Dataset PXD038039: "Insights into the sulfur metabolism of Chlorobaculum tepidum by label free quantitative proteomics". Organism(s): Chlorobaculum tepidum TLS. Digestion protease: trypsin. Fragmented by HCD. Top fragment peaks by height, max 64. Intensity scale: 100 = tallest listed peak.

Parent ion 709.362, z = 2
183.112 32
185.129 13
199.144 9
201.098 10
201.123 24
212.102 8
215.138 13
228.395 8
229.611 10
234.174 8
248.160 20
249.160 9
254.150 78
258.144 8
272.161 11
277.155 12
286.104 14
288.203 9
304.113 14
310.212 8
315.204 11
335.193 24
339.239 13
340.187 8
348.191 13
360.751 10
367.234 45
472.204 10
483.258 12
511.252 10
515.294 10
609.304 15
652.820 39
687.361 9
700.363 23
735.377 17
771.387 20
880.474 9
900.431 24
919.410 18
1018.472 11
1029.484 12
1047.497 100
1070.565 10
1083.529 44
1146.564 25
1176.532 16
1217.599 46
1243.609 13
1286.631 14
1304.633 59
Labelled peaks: 248.160 -> y2, 335.193 -> y3, 472.204 -> y4, 771.387 -> y7, 900.431 -> y8, 1047.497 -> y9, 1146.564 -> y10, 1217.599 -> y11, 609.304 -> y11²⁺, 1304.633 -> y12, 652.820 -> y12²⁺, 201.123 -> b2, 272.161 -> b3, 1083.529 -> b10, 1029.484 -> y9-H2O, 1286.631 -> y12-H2O, 183.112 -> b2-H2O, 254.150 -> b3-H2O, 700.363 -> precursor-H2O²⁺, 258.144 -> internal SAV
Proposed peptides:
1) ISAVFESIVDSTK plus a sodium ion in place of a proton (+21.982 Da), site not determined: 0.90
Neutral mass: 1416.709 Da